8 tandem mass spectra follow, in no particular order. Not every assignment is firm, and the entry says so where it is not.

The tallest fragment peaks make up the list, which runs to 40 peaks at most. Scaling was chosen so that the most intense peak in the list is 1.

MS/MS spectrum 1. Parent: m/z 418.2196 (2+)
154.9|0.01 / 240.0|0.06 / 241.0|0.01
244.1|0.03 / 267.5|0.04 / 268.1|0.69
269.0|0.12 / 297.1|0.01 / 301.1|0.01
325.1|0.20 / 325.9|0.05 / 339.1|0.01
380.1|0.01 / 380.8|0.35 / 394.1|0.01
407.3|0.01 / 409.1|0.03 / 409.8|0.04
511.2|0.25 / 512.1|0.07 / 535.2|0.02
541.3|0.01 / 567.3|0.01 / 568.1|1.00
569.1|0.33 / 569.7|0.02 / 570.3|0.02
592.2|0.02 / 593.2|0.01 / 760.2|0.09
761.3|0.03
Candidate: no reliable match

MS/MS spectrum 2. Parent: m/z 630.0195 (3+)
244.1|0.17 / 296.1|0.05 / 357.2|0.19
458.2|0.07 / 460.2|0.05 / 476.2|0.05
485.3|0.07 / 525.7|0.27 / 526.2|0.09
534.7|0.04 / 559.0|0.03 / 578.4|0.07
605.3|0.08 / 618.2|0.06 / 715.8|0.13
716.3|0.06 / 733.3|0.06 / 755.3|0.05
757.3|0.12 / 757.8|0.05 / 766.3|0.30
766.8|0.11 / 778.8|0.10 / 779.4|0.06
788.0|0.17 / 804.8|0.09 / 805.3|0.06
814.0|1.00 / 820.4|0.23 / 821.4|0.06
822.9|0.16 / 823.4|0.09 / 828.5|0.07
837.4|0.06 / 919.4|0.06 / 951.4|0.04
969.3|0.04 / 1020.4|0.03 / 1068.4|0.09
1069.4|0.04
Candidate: ITVPESQLTVSQFTLPK
Confidence in the match: confident, 99%
Mods: none | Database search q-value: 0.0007
Annotated peaks:
m/z 244.1: y2
m/z 357.2: y3
m/z 458.2: y4
m/z 605.3: y5
m/z 733.3: y6
m/z 820.4: y7
m/z 919.4: y8
m/z 460.2: y8²⁺
m/z 1020.4: y9
m/z 788.0: y14²⁺
m/z 837.4: y15²⁺
m/z 755.3: b7
m/z 969.3: b9
m/z 485.3: b9²⁺
m/z 1068.4: b10
m/z 534.7: b10²⁺
m/z 578.4: b11²⁺
m/z 715.8: b13²⁺
m/z 766.3: b14²⁺
m/z 822.9: b15²⁺
m/z 778.8: y14-H2O²⁺
m/z 828.5: y15-H2O²⁺
m/z 296.1: b3-H2O
m/z 951.4: b9-H2O
m/z 476.2: b9-H2O²⁺
m/z 525.7: b10-H2O²⁺
m/z 757.3: b14-H2O²⁺
m/z 814.0: b15-H2O²⁺
m/z 821.4: y7 M+1
m/z 1069.4: b10 M+1

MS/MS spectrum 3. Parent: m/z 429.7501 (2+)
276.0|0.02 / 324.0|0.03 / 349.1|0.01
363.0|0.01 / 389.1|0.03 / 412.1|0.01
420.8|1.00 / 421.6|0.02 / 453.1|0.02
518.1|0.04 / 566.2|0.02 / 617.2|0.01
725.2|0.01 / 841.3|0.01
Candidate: QLVEIEK
Confidence in the match: fairly confident, 90%
Mods: none
Annotated peaks:
m/z 276.0: y2
m/z 389.1: y3
m/z 518.1: y4
m/z 324.0: b3-NH3
m/z 420.8: p-H2O²⁺

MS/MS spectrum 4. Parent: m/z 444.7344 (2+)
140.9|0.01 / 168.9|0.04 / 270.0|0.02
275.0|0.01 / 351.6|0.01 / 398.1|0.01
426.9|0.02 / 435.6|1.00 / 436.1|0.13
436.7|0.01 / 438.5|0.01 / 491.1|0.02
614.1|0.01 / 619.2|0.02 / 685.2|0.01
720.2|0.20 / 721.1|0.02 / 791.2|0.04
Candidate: PATQCLAGK
Confidence in the match: confident, 99%
Mods: none | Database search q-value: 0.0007
Annotated peaks:
m/z 275.0: y3
m/z 619.2: y6
m/z 720.2: y7
m/z 791.2: y8
m/z 168.9: b2
m/z 270.0: b3
m/z 398.1: b4
m/z 614.1: b6
m/z 685.2: b7
m/z 435.6: p-H2O²⁺
m/z 721.1: y7 M+1

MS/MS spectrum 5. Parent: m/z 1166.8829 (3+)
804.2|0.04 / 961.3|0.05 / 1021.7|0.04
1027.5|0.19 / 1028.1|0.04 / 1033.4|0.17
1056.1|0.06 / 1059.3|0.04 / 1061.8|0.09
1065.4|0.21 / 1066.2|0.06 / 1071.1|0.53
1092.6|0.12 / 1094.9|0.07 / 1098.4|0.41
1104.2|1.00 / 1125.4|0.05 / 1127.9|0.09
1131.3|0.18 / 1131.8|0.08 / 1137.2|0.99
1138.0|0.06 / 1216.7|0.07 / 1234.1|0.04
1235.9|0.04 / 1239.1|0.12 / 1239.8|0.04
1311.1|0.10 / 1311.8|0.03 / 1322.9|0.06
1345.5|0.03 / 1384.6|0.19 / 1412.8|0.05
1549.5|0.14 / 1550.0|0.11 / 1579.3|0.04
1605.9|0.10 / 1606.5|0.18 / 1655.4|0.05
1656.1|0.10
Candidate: NVQFNYPHTSVTDVTQNNFHNYFGGSEIVVA
Confidence in the match: fairly confident, 90%
Mods: none | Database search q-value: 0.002
Annotated peaks:
m/z 1056.1: y19²⁺
m/z 1579.3: y28²⁺
m/z 1104.2: b19²⁺
m/z 1311.1: b22²⁺
m/z 1384.6: b23²⁺
m/z 1549.5: b27²⁺
m/z 1033.4: b27³⁺
m/z 1606.5: b28²⁺
m/z 1071.1: b28³⁺
m/z 1656.1: b29²⁺
m/z 1137.2: b30³⁺
m/z 1021.7: b18-H2O²⁺
m/z 1098.4: b29-H2O³⁺ or y20-NH3²⁺

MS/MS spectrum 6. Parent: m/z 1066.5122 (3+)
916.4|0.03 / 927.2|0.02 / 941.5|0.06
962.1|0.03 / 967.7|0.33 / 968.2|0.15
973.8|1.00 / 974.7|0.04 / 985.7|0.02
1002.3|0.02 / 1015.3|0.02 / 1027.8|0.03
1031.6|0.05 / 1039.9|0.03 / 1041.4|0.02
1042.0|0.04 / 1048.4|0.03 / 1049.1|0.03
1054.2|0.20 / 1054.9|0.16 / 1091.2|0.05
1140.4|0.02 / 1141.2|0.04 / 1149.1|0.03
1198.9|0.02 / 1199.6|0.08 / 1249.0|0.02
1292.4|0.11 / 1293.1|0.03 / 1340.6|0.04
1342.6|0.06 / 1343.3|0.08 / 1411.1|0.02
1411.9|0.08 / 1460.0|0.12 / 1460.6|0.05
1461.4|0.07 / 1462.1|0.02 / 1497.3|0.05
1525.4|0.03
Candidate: IEVSTEEAPEEENDFFNSFTTVLHKQR with an M+1 precursor
Confidence in the match: doubtful, 35%
Runners-up: something else [leaning, 65%]
Annotated peaks:
m/z 1460.0: y12-H2O

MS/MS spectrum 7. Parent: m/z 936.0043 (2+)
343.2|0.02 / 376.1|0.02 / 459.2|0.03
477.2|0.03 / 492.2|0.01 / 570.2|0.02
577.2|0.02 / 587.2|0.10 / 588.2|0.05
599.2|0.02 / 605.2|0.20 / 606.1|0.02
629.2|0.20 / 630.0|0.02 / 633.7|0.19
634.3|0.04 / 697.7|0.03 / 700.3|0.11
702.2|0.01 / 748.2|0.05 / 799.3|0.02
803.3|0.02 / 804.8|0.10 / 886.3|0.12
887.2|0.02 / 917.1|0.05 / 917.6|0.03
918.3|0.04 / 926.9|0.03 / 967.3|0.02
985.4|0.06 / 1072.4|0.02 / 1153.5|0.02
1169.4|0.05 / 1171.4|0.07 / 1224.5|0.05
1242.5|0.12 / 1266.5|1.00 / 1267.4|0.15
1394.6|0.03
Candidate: TSASLTIRPM(+15.99)PAHFIGR
Confidence in the match: doubtful, 30%
Runners-up: something else [leaning, 70%]
Annotated peaks:
m/z 492.2: y4
m/z 629.2: y5
m/z 700.3: y6
m/z 1171.4: b11
m/z 1242.5: b12
m/z 1394.6: y12-NH3
m/z 1153.5: b11-H2O
m/z 1224.5: b12-H2O
m/z 926.9: p-H2O²⁺
m/z 630.0: y5 M+1

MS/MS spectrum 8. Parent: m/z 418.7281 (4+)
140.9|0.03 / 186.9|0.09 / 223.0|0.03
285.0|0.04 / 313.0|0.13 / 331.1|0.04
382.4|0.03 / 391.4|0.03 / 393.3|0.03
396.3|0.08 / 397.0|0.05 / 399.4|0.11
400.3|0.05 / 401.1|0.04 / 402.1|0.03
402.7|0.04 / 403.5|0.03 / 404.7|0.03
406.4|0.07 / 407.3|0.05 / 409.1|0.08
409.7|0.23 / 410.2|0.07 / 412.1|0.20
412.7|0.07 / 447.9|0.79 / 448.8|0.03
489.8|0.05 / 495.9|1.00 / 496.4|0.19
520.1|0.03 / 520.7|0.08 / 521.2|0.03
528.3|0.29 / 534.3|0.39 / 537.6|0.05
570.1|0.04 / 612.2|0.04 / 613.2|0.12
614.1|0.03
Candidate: not identified

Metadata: Species of origin: Homo sapiens. Protease: trypsin. Spectra from LTQ Orbitrap Velos. Fragment tolerance: 0.5 m/z.